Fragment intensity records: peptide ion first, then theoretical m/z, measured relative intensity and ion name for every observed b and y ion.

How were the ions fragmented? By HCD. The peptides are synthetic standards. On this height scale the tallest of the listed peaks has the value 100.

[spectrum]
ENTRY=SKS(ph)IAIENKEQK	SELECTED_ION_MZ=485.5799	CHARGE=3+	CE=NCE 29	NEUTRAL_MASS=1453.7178
(147.113,33) [y1]
(216.134,92) [b2]
(275.171,33) [y2]
(323.680,58) [y5^2]
(388.201,15) [y6^2]
(404.214,26) [y3]
(444.743,28) [y7^2]
(480.261,60) [y8^2]
(496.217,7) [b4]
(532.309,28) [y4]
(536.803,59) [y9^2]
(567.254,13) [b5]
(646.352,75) [y5]
(775.394,100) [y6]
(888.479,34) [y7]
(959.516,50) [y8]

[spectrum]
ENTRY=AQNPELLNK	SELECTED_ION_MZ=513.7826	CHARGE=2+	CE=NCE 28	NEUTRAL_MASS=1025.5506
(147.113,5) [y1]
(200.103,100) [b2]
(244.166,3) [y4^2]
(261.156,15) [y2]
(314.146,22) [b3]
(357.213,12) [y6^2]
(374.240,12) [y3]
(414.235,5) [y7^2]
(478.264,2) [y8^2]
(487.324,12) [y4]
(616.366,5) [y5]
(713.419,71) [y6]
(827.462,64) [y7]

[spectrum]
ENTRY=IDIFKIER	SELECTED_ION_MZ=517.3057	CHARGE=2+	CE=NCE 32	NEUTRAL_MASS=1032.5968
(175.119,22) [y1]
(229.118,36) [b2]
(273.174,6) [y4^2]
(304.162,8) [y2]
(342.202,13) [b3]
(346.708,17) [y5^2]
(403.250,40) [y6^2]
(417.246,33) [y3]
(460.764,50) [y7^2]
(545.341,58) [y4]
(692.409,100) [y5]
(805.493,44) [y6]
(920.520,48) [y7]

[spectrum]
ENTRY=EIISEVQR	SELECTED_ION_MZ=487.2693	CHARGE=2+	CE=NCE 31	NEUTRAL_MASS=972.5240
(175.119,21) [y1]
(243.134,21) [b2]
(303.178,8) [y2]
(309.664,1) [y5^2]
(356.218,2) [b3]
(366.206,2) [y6^2]
(402.246,18) [y3]
(531.289,22) [y4]
(618.321,100) [y5]
(731.405,65) [y6]

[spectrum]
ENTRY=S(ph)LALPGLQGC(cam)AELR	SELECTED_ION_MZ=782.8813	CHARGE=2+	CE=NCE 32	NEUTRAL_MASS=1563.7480
(175.119,3) [y1]
(281.090,14) [b2]
(288.203,6) [y2]
(352.127,56) [b3]
(465.211,1) [b4]
(488.283,2) [y4]
(550.779,72) [y10^2]
(607.322,13) [y11^2]
(648.313,2) [y5]
(705.335,15) [y6]
(833.393,13) [y7]
(946.477,4) [y8]
(1003.499,10) [y9]
(1100.552,100) [y10]
(1213.636,7) [y11]

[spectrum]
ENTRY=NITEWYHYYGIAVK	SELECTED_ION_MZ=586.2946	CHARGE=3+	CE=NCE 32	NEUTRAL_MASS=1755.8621
(147.113,63) [y1]
(228.134,42) [b2]
(244.166,2) [y5^2]
(246.181,35) [y2]
(317.218,32) [y3]
(329.182,5) [b3]
(407.229,3) [y7^2]
(430.302,4) [y4]
(475.758,42) [y8^2]
(487.324,21) [y5]
(557.290,29) [y9^2]
(650.330,38) [y10^2]
(714.851,22) [y11^2]
(765.375,100) [y12^2]
(813.451,49) [y7]
(821.917,2) [y13^2]
(950.509,43) [y8]
(1113.573,21) [y9]
(1299.652,8) [y10]

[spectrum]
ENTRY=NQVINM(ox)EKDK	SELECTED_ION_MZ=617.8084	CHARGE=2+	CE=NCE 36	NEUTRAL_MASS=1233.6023
(147.113,22) [y1]
(243.109,100) [b2]
(262.140,7) [y2]
(342.177,46) [b3]
(390.235,16) [y3]
(519.277,6) [y4]
(666.313,9) [y5]
(780.356,32) [y6]
(893.440,47) [y7]
(992.508,33) [y8]

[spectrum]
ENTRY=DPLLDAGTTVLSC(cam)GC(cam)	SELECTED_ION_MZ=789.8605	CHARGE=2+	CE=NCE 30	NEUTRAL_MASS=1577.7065
(179.048,83) [y1]
(213.087,5) [b2]
(236.070,100) [y2]
(326.171,27) [b3]
(396.101,72) [y3]
(439.255,26) [b4]
(483.133,52) [y4]
(554.282,14) [b5]
(596.217,26) [y5]
(625.319,18) [b6]
(682.341,14) [b7]
(695.285,4) [y6]
(783.388,14) [b8]
(884.436,12) [b9]
(983.504,15) [b10]
(1096.589,11) [b11]
(1183.620,3) [b12]

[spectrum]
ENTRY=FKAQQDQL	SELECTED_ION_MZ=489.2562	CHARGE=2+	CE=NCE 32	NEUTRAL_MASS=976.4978
(132.102,100) [y1]
(238.137,3) [b4^2]
(260.160,15) [y2]
(276.171,84) [b2]
(302.166,7) [b5^2]
(347.208,29) [b3]
(359.680,57) [b6^2]
(375.187,5) [y3]
(475.266,43) [b4]
(503.246,10) [y4]
(603.325,30) [b5]
(631.305,3) [y5]
(702.342,13) [y6]
(718.352,84) [b6]
(830.437,18) [y7]
(846.410,28) [b7]

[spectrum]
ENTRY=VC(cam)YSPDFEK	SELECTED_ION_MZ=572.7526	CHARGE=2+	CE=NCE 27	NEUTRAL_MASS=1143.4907
(147.113,3) [y1]
(260.106,54) [b2]
(276.155,2) [y2]
(423.170,4) [b3]
(423.224,6) [y3]
(510.202,2) [b4]
(523.218,34) [y8^2]
(538.251,2) [y4]
(635.304,27) [y5]
(722.336,36) [y6]
(885.399,100) [y7]
(1045.430,18) [y8]

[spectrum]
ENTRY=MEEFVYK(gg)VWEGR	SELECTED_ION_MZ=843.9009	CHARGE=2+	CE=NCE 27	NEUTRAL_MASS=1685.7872
(175.119,9) [y1]
(232.140,18) [y2]
(261.090,24) [b2]
(390.133,27) [b3]
(537.201,21) [b4]
(547.262,34) [y4]
(636.270,14) [b5]
(646.331,34) [y5]
(649.338,12) [y9^2]
(713.859,13) [y10^2]
(888.469,37) [y6]
(1051.532,100) [y7]
(1140.539,12) [b8]
(1150.600,49) [y8]
(1297.669,20) [y9]
(1426.711,15) [y10]

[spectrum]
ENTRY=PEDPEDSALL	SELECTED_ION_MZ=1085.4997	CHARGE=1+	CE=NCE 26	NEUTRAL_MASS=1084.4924
(227.103,9) [b2]
(342.130,67) [b3]
(568.225,28) [b5]
(683.252,84) [b6]
(744.377,51) [y7]
(770.284,45) [b7]
(841.321,100) [b8]
(859.404,11) [y8]
(954.405,85) [b9]

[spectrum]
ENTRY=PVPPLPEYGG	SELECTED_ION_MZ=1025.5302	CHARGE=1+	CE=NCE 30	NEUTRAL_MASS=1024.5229
(197.128,4) [b2]
(294.181,2) [b3]
(296.124,3) [y3]
(391.234,1) [b4]
(504.318,4) [b5]
(522.219,20) [y5]
(635.304,2) [y6]
(732.356,4) [y7]
(829.409,100) [y8]
(928.477,1) [y9]

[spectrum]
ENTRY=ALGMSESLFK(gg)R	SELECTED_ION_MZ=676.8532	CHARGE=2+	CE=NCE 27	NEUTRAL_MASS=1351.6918
(175.119,16) [y1]
(185.128,21) [b2]
(242.150,49) [b3]
(373.190,9) [b4]
(417.257,14) [y2]
(460.222,5) [b5]
(490.762,10) [y7^2]
(556.282,12) [y8^2]
(564.325,35) [y3]
(584.793,45) [y9^2]
(589.265,3) [b6]
(641.335,15) [y10^2]
(764.441,52) [y5]
(893.484,38) [y6]
(980.516,100) [y7]
(1111.556,13) [y8]
(1168.578,59) [y9]
(1178.587,3) [b10]